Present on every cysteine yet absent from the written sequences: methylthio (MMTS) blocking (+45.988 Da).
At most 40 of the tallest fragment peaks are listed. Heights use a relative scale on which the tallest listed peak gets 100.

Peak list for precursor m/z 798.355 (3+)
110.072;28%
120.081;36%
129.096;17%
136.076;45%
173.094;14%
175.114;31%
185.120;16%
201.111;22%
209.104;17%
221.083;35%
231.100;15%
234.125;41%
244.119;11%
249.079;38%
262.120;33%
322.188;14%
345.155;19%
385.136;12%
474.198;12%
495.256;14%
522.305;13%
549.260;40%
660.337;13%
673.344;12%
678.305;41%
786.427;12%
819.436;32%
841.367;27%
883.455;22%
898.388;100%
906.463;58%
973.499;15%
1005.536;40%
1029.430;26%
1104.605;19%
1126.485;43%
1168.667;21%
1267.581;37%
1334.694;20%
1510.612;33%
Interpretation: VCISILHAPGDDPMGYESSAER (confidence 90%)
Modified residues: only the fixed ones; Explained intensity: 44%; Bond coverage: 7 of 21; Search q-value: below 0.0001; From protein: Ubiquitin-conjugating enzyme E2 G2 (UBE2G2, A0A8V1A5P4); Organism: Gallus gallus; Stretches of unproven order: V1-A8, P9-D12, S18-R22
Peak annotations: 549.260 -> y5; 678.305 -> y6; 841.367 -> y7; 898.388 -> y8; 1029.430 -> y9; 1126.485 -> y10; 1510.612 -> y14; 883.455 -> b8; 1267.581 -> b12; 209.104 -> internal-HA; 322.188 -> internal-LHA; 385.136 -> internal-PGDD; 110.072 -> imm H; 136.076 -> imm Y
Likely also present: NFTEVVSPNIFNSK [z=2] - 262.120 -> b2; 495.256 -> y4; 819.436 -> y7; 906.463 -> y8; 1005.536 -> y9; 1104.605 -> y10; 1334.694 -> y12

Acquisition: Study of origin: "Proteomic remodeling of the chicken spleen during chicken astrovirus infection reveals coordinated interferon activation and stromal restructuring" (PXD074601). Sample organism: Gallus gallus. Sample details: strain: specific-pathogen-free White Leghorn; material: spleen; time: 4 days post-infection. enzyme=trypsin. For these measurements the instrument was Q Exactive.